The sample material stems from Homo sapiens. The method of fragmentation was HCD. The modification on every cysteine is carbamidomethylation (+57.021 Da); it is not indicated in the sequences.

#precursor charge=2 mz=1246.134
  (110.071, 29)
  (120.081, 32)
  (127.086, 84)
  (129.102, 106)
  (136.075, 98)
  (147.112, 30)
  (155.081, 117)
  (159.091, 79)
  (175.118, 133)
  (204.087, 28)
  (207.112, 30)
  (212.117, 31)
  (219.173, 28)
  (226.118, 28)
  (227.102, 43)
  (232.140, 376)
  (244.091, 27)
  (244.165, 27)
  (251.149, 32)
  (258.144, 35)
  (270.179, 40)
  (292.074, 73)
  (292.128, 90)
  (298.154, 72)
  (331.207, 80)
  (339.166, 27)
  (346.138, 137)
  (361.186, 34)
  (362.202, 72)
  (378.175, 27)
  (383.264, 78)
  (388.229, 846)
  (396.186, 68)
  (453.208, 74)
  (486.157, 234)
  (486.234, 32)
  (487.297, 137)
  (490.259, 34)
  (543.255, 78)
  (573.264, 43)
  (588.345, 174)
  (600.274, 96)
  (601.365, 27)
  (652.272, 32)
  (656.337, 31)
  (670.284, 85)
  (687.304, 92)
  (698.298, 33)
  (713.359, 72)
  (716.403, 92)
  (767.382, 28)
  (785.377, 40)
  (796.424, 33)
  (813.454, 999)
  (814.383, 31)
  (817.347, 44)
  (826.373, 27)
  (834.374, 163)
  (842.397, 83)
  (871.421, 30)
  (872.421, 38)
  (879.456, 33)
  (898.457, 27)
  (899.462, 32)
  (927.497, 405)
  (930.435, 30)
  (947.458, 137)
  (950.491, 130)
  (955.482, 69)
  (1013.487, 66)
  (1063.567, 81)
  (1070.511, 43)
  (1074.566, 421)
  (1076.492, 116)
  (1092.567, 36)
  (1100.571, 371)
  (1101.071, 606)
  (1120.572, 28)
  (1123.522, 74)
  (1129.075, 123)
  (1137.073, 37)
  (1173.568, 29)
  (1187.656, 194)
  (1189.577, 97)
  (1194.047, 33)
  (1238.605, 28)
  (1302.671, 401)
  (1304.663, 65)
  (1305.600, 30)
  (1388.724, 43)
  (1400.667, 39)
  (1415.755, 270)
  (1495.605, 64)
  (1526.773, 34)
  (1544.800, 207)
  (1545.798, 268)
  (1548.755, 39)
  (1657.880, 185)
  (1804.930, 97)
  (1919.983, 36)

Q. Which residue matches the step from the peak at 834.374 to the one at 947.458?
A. Here the gap is 113.084, a match for leucine or isoleucine (L/I) with its residue mass of 113.084.

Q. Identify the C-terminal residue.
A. R, arginine.

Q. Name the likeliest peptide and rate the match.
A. AYGPPSNFLEIDIFNPQTVGVGR (99%)

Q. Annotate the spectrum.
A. 120.081 Imm-F | 127.086 internal GP-CO | 136.075 Imm-Y | 155.081 internal GP | 175.118 y1 | 207.112 a2 | 226.118 internal PQ | 232.140 y2 | 258.144 internal TVG | 292.128 b3 | 331.207 y3 | 339.166 internal GPPS | 388.229 y4 | 396.186 internal PPSN | 486.234 b5 | 487.297 y5 | 543.255 internal PPSNF | 573.264 b6 | 588.345 y6 | 656.337 internal PPSNFL | 670.284 b7-NH3 | 687.304 b7 | 716.403 y7 | 796.424 y8-NH3 | 813.454 y8 | 817.347 b8-NH3 | 834.374 b8 | 927.497 y9 | 930.435 b9-NH3 | 947.458 b9 | 1074.566 y10 | 1076.492 b10 | 1100.571 y20^2 | 1101.071 y20^2 13C | 1120.572 y21-NH3^2 | 1129.075 y21^2 | 1187.656 y11 | 1189.577 b11 | 1302.671 y12 | 1400.667 b13-NH3 | 1415.755 y13 | 1544.800 y14 | 1545.798 y14 13C | 1657.880 y15